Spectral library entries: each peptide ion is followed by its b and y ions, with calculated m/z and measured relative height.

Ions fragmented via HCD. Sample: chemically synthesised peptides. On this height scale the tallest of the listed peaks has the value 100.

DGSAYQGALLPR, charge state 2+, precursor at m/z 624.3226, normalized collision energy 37
173.056 13 b2+
175.119 12 y1+
260.088 26 b3+
272.172 40 y2+
331.125 8 b4+
385.256 15 y3+
494.188 3 b5+
498.340 16 y4+
569.377 10 y5+
626.398 100 y6+
750.305 2 b8+
754.457 65 y7+
917.520 55 y8+
988.557 15 y9+
1075.589 2 y10+

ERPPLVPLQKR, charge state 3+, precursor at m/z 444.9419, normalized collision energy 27
175.119 4 y1+
240.632 9 b4++
286.151 3 b2+
297.174 4 b5++
303.214 2 y2+
321.208 72 y5++
346.708 4 b6++
370.742 3 y6++
383.204 6 b3+
395.235 2 b7++
431.272 11 y3+
524.337 2 y9++
544.357 11 y4+
593.341 75 b5+
641.409 100 y5+
692.409 35 b6+
740.478 3 y6+

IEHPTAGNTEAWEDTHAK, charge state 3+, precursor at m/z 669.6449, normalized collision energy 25
147.113 14 y1+
218.150 14 y2+
243.134 8 b2+
380.193 41 b3+
443.706 39 y7++
456.257 14 y4+
461.225 20 b9++
479.225 14 y8++
525.746 20 b10++
561.265 14 b11++
571.283 22 y5+
594.270 8 y10++
700.326 55 y6+
706.352 8 b7+
814.371 100 y15++
820.395 22 b8+
882.900 20 y16++
886.405 73 y7+
921.442 18 b9+
930.911 14 b17++
957.442 65 y8+
1050.485 18 b10+
1086.485 10 y9+
1121.522 37 b11+

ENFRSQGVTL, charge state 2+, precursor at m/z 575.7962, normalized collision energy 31
132.102 25 y1+
233.150 100 y2+
244.093 5 b2+
510.249 10 b9++
760.431 4 y7+
762.353 13 b6+
819.374 55 b7+
907.500 10 y8+
918.443 87 b8+
1019.490 17 b9+

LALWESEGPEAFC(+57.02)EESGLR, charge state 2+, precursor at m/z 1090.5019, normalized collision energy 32
175.119 16 y1+
185.128 33 b2+
298.213 24 b3+
345.224 11 y3+
432.257 20 y4+
484.292 10 b4+
561.299 17 y5+
613.334 9 b5+
647.790 4 y11++
690.342 10 y6+
700.366 3 b6+
850.372 23 y7+
886.430 3 b8+
997.441 31 y8+
998.441 12 y17++
1068.478 34 y9+
1197.521 5 y10+
1294.573 65 y11+
1351.595 100 y12+
1480.637 31 y13+
1567.669 62 y14+
1696.712 27 y15+
1882.791 4 y16+

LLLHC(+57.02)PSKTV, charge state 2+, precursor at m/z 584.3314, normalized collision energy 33
110.071 43 imm(H)
118.086 6 y1+
219.134 91 y2+
227.175 100 b2+
340.259 10 b3+
347.229 12 y3+
414.705 59 y7++
471.247 23 y8++
475.268 15 b8++
477.318 33 b4+
525.792 40 b9++
531.314 70 y5+
637.349 78 b5+
691.344 51 y6+
821.434 47 b7+
828.403 53 y7+
941.487 21 y8+
949.529 32 b8+

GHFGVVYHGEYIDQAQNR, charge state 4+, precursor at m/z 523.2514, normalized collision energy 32
175.119 12 y1+
195.088 64 b2+
209.114 2 y3++
244.632 4 y4++
289.162 27 y2+
308.662 2 y5++
342.156 23 b3+
399.178 2 b4+
417.220 77 y3+
449.222 6 b8++
477.733 9 b9++
488.258 80 y4+
498.246 11 b5+
542.254 80 b10++
597.314 8 b6+
601.281 4 b16+++
616.316 26 y5+
623.786 100 b11++
680.328 15 b12++
731.343 19 y6+
737.841 23 b13++
747.342 3 y12++
760.378 8 b7+
801.870 3 b14++
897.437 4 b8+
1083.501 5 b10+
1246.564 3 b11+

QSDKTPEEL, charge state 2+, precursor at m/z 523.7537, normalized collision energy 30
132.102 100 y1+
216.098 12 b2+
261.145 19 y2+
331.125 13 b3+
458.206 19 b8++
459.220 23 b4+
487.240 55 y4+
560.267 42 b5+
588.288 18 y5+
716.383 12 y6+
786.363 60 b7+
831.409 20 y7+
915.405 58 b8+
918.441 60 y8+